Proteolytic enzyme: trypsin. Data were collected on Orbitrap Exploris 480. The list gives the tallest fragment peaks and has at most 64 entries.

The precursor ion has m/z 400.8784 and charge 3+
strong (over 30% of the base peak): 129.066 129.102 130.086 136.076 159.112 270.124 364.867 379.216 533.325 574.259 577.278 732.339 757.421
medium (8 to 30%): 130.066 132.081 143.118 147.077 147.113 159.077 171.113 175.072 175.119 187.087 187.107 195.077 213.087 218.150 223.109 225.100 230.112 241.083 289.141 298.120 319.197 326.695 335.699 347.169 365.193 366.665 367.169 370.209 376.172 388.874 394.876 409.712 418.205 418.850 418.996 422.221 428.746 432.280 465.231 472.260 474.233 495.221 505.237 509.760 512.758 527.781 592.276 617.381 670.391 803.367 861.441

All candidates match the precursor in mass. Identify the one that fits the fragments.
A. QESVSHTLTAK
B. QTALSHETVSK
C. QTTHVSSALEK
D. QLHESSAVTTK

A; QESVSHTLTAK.

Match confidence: very high, 99%
Assigned peaks:
129.102  y1-H2O
130.086  y1-NH3
147.113  y1
218.150  y2
230.112  a2
241.083  b2-NH3
319.197  y3
326.695  y6-H2O++
335.699  y6++
370.209  y7-H2O++
376.172  b7-H2O++
379.216  y7++
394.876  parent-H2O+++
428.746  y8++
432.280  y4
472.260  y9++
527.781  y10-H2O++
533.325  y5
670.391  y6
757.421  y7